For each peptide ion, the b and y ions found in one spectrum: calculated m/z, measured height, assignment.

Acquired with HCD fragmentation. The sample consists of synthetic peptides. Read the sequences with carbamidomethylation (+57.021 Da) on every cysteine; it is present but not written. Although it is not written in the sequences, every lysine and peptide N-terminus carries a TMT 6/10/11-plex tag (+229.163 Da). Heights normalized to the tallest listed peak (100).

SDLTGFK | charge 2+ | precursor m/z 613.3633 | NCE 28
317.202 16 [b1]
376.276 24 [y1]
432.229 100 [b2]
523.344 9 [y2]
545.313 29 [b3]
580.366 34 [y3]
646.361 28 [b4]
681.413 33 [y4]
703.382 9 [b5]
794.497 61 [y5]
850.451 12 [b6]
909.524 15 [y6]

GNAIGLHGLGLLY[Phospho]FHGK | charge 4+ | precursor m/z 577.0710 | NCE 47
285.682 23 [y3^2]
287.192 5 [b1]
359.216 4 [y4^2]
376.276 18 [y1]
401.235 29 [b2]
433.297 100 [y2]
446.764 17 [b7^2]
472.272 63 [b3]
475.274 33 [b8^2]
480.731 5 [y5^2]
531.817 9 [b9^2]
537.273 4 [y6^2]
560.327 28 [b10^2]
570.356 34 [y3]
585.356 27 [b4]
616.869 4 [b11^2]
622.326 2 [y8^2]
642.377 81 [b5]
717.424 14 [y4]
755.461 30 [b6]
960.454 4 [y5]
1073.538 1 [y6]

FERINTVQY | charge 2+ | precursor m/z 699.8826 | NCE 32
182.081 9 [y1]
310.140 14 [y2]
377.239 7 [b1]
388.237 2 [b4^2]
445.258 7 [b5^2]
495.782 24 [b6^2]
506.281 8 [b2]
545.316 34 [b7^2]
609.346 100 [b8^2]
662.382 5 [b3]
889.509 5 [b5]
893.484 8 [y7]
990.557 12 [b6]
1022.527 8 [y8]
1089.625 27 [b7]
1217.684 7 [b8]

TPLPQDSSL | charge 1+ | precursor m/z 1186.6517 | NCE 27
331.218 39 [b1]
541.355 100 [b3]
638.407 2 [b4]
646.304 88 [y6]
759.388 3 [y7]
766.466 13 [b5]
856.441 87 [y8]
881.493 86 [b6]
968.525 13 [b7]
1055.557 13 [b8]

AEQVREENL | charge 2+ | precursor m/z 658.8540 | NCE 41
132.102 5 [y1]
246.145 8 [y2]
301.207 30 [b1]
375.187 2 [y3]
407.243 29 [b5^2]
430.250 42 [b2]
471.764 12 [b6^2]
536.285 33 [b7^2]
558.308 100 [b3]
593.307 17 [b8^2]
657.377 42 [b4]
660.331 9 [y5]
759.400 6 [y6]
887.458 14 [y7]
1016.501 9 [y8]
1071.563 2 [b7]

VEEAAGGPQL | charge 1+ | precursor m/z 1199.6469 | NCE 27
329.239 14 [b1]
357.213 14 [y3]
414.235 4 [y4]
458.281 22 [b2]
471.256 5 [y5]
542.293 6 [y6]
587.324 40 [b3]
613.330 5 [y7]
658.361 65 [b4]
729.398 100 [b5]
742.373 3 [y8]
786.419 61 [b6]
843.441 95 [b7]
871.416 7 [y9]
940.494 4 [b8]
1068.552 36 [b9]

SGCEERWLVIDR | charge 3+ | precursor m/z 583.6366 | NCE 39
175.119 100 [y1]
290.146 4 [y2]
317.202 4 [b1]
374.224 6 [b2]
403.230 14 [y3]
474.724 19 [b6^2]
479.285 9 [y7^2]
502.298 26 [y4]
534.254 15 [b3]
543.806 34 [y8^2]
567.764 11 [b7^2]
615.382 23 [y5]
624.306 30 [b8^2]
663.297 28 [b4]
673.840 29 [b9^2]
730.382 9 [b10^2]
787.895 41 [b11^2]
792.340 7 [b5]
801.462 22 [y6]

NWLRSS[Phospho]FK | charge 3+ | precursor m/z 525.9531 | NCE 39
262.176 3 [y2^2]
344.213 39 [b1]
376.276 100 [y1]
400.242 61 [b4^2]
443.758 11 [b5^2]
523.344 66 [y2]
530.292 93 [b2]
643.377 41 [b3]